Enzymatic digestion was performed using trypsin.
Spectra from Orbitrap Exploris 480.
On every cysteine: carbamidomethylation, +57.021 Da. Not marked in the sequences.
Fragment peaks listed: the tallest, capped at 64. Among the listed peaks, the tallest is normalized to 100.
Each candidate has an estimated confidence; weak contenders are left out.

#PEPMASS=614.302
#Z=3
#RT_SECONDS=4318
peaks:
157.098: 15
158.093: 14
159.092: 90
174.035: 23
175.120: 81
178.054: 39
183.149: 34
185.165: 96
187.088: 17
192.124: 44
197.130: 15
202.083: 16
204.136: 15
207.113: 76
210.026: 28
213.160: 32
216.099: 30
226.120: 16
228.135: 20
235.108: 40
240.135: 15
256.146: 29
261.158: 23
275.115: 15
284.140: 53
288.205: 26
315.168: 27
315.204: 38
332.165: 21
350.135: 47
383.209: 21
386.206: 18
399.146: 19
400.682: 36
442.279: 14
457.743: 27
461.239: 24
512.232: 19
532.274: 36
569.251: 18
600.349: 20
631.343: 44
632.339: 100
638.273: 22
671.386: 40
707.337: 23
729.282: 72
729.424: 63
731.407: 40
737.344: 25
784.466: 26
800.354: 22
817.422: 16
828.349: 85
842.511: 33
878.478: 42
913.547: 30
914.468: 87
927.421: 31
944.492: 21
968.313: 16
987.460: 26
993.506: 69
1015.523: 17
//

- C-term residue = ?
  K (lysine).

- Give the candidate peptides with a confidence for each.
  CTHLGCVVPWVAAENK
ID confidence: 0.99

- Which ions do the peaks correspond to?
  159.092: imm W; 187.088: y3-NH3++; 261.158: y2; 383.209: VPW internal; 399.146: b3; 457.743: y8++; 461.239: y4; 512.232: b4; 532.274: y5; 569.251: b5; 631.343: y6; 729.282: b6; 800.354: a7; 817.422: y7; 828.349: b7; 914.468: y8; 927.421: b8

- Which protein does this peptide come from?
  Cytochrome b6-f complex iron-sulfur subunit, chloroplastic (petC, P49728), residues 134 to 149.

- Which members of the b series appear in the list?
  b3, b4, b5, b6, b7 and b8.